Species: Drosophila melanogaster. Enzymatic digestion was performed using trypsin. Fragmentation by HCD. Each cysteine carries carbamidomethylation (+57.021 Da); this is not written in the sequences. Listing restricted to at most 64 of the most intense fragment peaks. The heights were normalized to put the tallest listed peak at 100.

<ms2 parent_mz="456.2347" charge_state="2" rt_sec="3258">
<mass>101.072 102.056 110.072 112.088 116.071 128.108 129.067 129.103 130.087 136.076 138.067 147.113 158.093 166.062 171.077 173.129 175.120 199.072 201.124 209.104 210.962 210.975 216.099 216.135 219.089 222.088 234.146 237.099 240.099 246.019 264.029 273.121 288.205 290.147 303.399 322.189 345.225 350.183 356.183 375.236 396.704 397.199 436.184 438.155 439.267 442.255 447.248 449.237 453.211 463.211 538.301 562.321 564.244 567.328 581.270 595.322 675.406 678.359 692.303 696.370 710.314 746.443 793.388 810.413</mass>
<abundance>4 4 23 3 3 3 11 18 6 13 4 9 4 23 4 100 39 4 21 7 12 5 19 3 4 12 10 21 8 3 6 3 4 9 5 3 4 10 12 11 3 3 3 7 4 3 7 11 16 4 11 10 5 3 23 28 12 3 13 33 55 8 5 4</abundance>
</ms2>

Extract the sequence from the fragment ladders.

Given a precursor m/z of 456.2347 and a charge of 2+, the neutral mass equals 910.455 Da.

From the C-terminus, the y series, with water plus one proton (19.018) as its origin:
y1 175.120: +156.102 = R
y2 288.205: +113.085 = L/I
y3 375.236: +87.031 = S
y4 538.301: +163.065 = Y
y5 595.322: +57.021 = G
y6 696.370: +101.048 = T
y7 810.413: +114.043 = N
MH+ minus the last y ion: 101.05 = T

TNTGYSIR is the matched peptide, and its calculated mass is 910.451 Da. These steps cannot tell L from I.

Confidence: high, 99%
Annotation:
175.120: y1
288.205: y2
375.236: y3
538.301: y4
595.322: y5
696.370: y6
810.413: y7
216.099: b2
158.093: y1-NH3
678.359: y6-H2O
793.388: y7-NH3
396.704: y7-H2O²⁺
397.199: y7-NH3²⁺
199.072: b2-NH3
273.121: int(NTG)
436.184: int(NTGY)
112.088: R-NH3 immonium
136.076: Y immonium